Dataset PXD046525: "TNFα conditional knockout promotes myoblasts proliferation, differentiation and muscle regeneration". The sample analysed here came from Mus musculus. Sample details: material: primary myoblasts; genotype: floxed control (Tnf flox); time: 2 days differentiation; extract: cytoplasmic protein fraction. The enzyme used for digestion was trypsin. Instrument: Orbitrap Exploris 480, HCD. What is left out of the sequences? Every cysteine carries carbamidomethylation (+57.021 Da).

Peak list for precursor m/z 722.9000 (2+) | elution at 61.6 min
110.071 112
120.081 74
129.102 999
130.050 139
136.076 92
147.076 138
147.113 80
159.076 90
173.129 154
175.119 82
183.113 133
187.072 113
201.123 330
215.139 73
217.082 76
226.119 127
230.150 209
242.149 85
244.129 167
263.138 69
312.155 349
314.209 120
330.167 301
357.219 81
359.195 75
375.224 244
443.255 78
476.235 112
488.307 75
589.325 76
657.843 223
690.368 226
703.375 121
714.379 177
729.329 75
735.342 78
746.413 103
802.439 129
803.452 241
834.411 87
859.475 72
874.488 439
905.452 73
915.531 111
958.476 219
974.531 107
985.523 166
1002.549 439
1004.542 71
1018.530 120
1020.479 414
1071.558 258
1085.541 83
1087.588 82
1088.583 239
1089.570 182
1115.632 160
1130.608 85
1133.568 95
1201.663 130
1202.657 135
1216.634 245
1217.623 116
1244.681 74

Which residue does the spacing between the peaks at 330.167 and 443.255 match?
Between the peaks lies a gap of 113.088, matching leucine or isoleucine (L/I), for which the residue mass is 113.084.

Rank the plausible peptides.
LSEIQALTLAEEK, high, 99%

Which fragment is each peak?
| m/z | ion |
|---|---|
| 147.113 | y1 |
| 476.235 | y4 |
| 589.325 | y5 |
| 690.368 | y6 |
| 803.452 | y7 |
| 874.488 | y8 |
| 1002.549 | y9 |
| 1115.632 | y10 |
| 1244.681 | y11 |
| 201.123 | b2 |
| 330.167 | b3 |
| 443.255 | b4 |
| 129.102 | y1-H2O |
| 985.523 | y9-NH3 |
| 657.843 | y12-NH3²⁺ |
| 183.113 | b2-H2O |
| 312.155 | b3-H2O |
| 173.129 | a2 |

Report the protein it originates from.
Protein arginine methyltransferase NDUFAF7, mitochondrial (Ndufaf7, Q9CWG8), residues 156 to 168.

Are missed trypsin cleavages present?
None were missed.